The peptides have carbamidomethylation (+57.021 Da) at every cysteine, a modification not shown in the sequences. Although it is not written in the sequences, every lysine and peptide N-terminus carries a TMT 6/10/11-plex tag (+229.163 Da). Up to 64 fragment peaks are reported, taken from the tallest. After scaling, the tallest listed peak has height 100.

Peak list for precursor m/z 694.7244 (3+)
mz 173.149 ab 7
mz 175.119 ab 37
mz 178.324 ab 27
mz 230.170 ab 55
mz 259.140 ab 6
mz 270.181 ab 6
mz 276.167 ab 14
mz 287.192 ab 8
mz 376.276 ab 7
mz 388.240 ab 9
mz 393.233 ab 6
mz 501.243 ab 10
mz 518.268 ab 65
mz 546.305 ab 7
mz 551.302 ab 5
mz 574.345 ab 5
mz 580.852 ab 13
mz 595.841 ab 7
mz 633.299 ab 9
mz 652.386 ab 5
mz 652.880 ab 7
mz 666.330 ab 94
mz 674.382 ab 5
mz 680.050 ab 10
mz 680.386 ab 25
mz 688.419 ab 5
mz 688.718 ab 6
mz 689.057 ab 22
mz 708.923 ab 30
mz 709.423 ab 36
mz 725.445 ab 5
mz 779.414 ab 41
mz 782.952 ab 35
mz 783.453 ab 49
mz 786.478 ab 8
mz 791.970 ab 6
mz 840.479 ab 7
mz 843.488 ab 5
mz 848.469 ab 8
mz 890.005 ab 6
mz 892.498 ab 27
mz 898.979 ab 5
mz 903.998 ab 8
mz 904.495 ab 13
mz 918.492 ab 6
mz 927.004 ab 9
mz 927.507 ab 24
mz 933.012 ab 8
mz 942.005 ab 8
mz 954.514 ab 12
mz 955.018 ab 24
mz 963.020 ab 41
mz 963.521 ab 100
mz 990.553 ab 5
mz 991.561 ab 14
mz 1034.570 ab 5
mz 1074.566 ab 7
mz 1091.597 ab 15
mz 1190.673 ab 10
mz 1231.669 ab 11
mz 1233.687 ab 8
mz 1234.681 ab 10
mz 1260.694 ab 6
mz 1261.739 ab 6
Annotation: 175.119: y1 +R | 276.167: y2 +T | 518.268: y4 +NQ | 633.299: y5 +D | 990.553: y6 +K | 1091.597: y7 +T | 546.305: y7^2+ | 1190.673: y8 +V | 595.841: y8^2+ | 652.386: y9^2+ +L | 708.923: y10^2+ +I | 287.192: b1 +G | 388.240: b2 +T | 551.302: b3 +Y | 666.330: b4 +D | 779.414: b5 +I | 892.498: b6 +L | 991.561: b7 +V | 725.445: b9^2+ +TK | 782.952: b10^2+ +D | 903.998: b12^2+ +NQ | 954.514: b13^2+ +T | 259.140: y2-NH3 | 501.243: y4-NH3 | 1074.566: y7-NH3 | 688.718: p-H2O^3+ | 689.057: p-NH3^3+ | 230.170: intact tag | 709.423: y10^2+ isotope | 783.453: b10^2+ isotope | 904.495: b12^2+ isotope | 955.018: b13^2+ isotope
Putative peptide: GTYDILVTKDNQTR (prob. 0.99)
Modified residues: only the fixed ones
Calculated monoisotopic mass: 2081.1523 Da
Matched intensity: 63%
Backbone bonds with an ion: 12 of 13
Taxon: Homo sapiens
Residues whose order the peaks leave open: N11-Q12

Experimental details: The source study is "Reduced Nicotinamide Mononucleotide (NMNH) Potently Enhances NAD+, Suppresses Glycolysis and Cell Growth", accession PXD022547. The sample originates from Homo sapiens. The protease used was trypsin. Instrument: Orbitrap Fusion Lumos, HCD.